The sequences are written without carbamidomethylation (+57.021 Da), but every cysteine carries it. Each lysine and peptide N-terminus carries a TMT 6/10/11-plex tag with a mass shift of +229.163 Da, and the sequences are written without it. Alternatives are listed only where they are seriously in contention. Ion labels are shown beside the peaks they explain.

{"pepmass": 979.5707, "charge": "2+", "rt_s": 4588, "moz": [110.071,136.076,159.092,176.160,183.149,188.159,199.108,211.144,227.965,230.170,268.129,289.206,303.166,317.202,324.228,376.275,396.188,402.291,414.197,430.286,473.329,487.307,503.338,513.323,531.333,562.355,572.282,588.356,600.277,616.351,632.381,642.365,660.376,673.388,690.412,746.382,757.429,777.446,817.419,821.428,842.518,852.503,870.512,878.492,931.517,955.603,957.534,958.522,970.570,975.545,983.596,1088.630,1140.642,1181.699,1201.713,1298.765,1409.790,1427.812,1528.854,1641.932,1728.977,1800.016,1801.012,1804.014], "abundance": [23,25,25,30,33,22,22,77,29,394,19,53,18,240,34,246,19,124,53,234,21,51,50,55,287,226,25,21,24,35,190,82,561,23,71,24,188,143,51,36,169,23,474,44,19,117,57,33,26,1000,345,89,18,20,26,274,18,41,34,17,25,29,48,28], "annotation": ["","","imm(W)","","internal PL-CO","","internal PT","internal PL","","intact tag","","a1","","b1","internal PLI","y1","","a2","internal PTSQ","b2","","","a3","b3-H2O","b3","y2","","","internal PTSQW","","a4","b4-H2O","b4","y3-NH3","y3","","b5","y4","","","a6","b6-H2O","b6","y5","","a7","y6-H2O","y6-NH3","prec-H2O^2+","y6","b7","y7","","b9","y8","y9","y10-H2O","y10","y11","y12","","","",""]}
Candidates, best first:
#1 SLTEPLIPTSQWK, very high, 99%
PTMs: only the fixed ones | Chemical formula: C85[13C]8H150N18[15N]2O25 | Calculated mass: 1957.1290 Da | Explained intensity: 91% | Bonds covered: 12 of 12 | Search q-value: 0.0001 | Taxon: Drosophila melanogaster | Residues whose order the peaks leave open: none

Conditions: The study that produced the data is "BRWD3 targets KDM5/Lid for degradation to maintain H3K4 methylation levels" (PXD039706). The material is from Drosophila melanogaster. The sample: material: embryos; time: 18-24 h after egg laying; extract: anti-HA immunoprecipitation; mixed conditions: BRWD3-HA IP and Oregon-R control IP, 3 replicates each. The protease here was trypsin. Which instrument and fragmentation? Orbitrap Fusion and HCD.